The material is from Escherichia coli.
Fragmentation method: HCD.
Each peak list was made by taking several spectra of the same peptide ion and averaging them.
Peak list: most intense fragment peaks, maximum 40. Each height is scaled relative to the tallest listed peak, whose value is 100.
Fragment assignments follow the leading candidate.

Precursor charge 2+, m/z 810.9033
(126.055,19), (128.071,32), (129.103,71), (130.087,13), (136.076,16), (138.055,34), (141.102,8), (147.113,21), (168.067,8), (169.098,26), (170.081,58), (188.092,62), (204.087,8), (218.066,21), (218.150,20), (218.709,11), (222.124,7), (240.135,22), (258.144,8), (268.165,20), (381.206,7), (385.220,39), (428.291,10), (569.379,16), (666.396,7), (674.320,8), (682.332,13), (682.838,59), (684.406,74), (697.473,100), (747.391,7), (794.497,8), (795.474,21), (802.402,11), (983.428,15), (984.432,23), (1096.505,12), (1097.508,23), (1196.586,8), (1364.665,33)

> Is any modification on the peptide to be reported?
Yes; a sodium ion in place of a proton on E10.

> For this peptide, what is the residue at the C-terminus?
Lysine, i.e. K.

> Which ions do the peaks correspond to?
[(147.113, "y1 +K"), (218.150, "y2 +A"), (381.206, "y3 +Y"), (674.320, "y6 +E(na)AA"), (983.428, "y9 +GHD"), (1096.505, "y10 +L"), (682.332, "y13++ +PAV"), (258.144, "b2 +EK"), (129.103, "y1-H2O"), (130.087, "y1-NH3"), (240.135, "b2-H2O"), (802.402, "precursor-NH3++"), (136.076, "imm Y")]

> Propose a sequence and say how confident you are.
  EKPAVLGHDEAAYAK plus a sodium ion in place of a proton (+21.982 Da), site not determined (0.99)

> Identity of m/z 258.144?
Identity of m/z 258.144: b2 - the first 2 residues (EK), charge 1+.